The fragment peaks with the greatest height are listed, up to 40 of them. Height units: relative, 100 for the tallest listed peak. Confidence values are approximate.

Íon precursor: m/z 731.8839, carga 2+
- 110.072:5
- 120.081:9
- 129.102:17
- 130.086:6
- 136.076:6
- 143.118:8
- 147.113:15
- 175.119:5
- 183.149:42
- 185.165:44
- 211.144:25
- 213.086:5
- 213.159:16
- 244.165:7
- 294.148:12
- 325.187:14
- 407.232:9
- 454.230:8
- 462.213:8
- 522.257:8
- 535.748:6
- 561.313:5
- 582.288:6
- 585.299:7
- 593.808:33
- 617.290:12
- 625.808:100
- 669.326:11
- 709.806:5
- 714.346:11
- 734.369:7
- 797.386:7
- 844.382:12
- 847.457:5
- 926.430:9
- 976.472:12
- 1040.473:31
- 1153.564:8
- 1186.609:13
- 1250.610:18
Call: LVPLNEQFDIM[Oxidation]K
Match probability: 0.99
Calculated mass: 1461.7538 Da
Error: -0.3 ppm
Bond coverage: 10 of 11
From protein: GH18 domain-containing protein (PSYICH_LOCUS14919, A0A9P0D8C6)
Position in protein: 69-80
Organism: Psylliodes chrysocephalus
Neutral mass: 1461.753 Da
Matched peaks: immonium F at 120.081, y1-H2O at 129.102, y1-NH3 at 130.086, y1 at 147.113, int(PL-CO) at 183.149, a2 at 185.165, int(PL) at 211.144, b2 at 213.159, y2 at 294.148, int(PLN) at 325.187, y3 at 407.232, int(PLNE) at 454.230, y4 at 522.257, int(PLNEQ) at 582.288, y10-CH4SO 2+ at 593.808, y10-NH3 2+ at 617.290, y10 2+ at 625.808, y5 at 669.326, y6 at 797.386, y7 at 926.430, y8-CH4SO at 976.472, y8 at 1040.473, y9 at 1153.564, y10-CH4SO at 1186.609, y10 at 1250.610

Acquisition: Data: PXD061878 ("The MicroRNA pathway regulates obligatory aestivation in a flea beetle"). In terms of species, the sample is from Psylliodes chrysocephalus. Enzyme used for proteolysis: trypsin. For these measurements the instrument was Q Exactive and fragmentation was done by HCD.